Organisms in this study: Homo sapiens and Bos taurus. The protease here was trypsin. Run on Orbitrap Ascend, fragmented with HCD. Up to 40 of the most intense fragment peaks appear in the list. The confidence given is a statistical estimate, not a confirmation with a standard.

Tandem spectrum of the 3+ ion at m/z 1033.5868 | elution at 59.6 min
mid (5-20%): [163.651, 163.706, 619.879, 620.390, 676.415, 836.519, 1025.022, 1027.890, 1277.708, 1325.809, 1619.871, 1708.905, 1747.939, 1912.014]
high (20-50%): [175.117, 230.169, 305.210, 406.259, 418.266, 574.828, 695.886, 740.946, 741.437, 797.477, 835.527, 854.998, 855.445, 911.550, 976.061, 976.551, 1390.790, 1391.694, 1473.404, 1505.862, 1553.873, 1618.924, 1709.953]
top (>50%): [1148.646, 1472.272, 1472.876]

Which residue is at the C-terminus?
Arginine, i.e. R.

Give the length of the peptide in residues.
It contains 19 residues.

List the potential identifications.
[TMTpro]-TLTGK[TMTpro]EIEIDIEPTDK[TMTpro]VER
Confidence: secure, 99%

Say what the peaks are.
- y1, 175.117
- y4, 835.527
- y4(2+), 418.266
- y7, 1148.646
- y7(2+), 574.828
- y8, 1277.708
- y9, 1390.790
- y9(2+), 695.886
- y11, 1618.924
- y12, 1747.939
- b1, 406.259
- b3, 620.390
- b6(2+), 619.879
- b7(2+), 676.415
- b8(2+), 740.946
- b9(2+), 797.477
- b10(2+), 854.998
- b11(2+), 911.550
- b12(2+), 976.061
- tag ion, 305.210

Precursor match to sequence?
theoretical_mz=1033.5970; error=-9.9 ppm.